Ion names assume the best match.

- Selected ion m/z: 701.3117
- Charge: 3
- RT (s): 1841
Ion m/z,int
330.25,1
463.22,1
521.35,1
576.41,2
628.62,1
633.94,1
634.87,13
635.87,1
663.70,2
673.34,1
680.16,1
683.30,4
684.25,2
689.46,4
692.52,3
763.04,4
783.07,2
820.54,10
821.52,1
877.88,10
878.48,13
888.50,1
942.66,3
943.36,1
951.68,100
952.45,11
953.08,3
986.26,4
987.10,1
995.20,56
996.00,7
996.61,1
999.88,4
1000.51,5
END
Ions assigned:
763.04 y13++
820.54 y14++
877.88 y15++
951.68 y16++
634.87 y16+++
995.20 y17++
Peptide call: ISFDDEEDEQNSGDVFKK
Confidence: highly likely
Next best: none
Mods: none; Molecular formula: C89H132N22O37; Calculated monoisotopic mass: 2100.9124 Da; Precursor error: +0.4 ppm; Observed mass: 2100.913 Da; Residues whose order the peaks leave open: E6-K18

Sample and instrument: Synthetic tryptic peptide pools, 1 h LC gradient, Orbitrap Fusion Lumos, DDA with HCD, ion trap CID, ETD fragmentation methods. Experimental condition: run type: standard; material: synthetic tryptic peptide pool. Fragmentation | CID. The fragment scans are low resolution (about ±0.5 m/z). Sample: chemically synthesised peptides.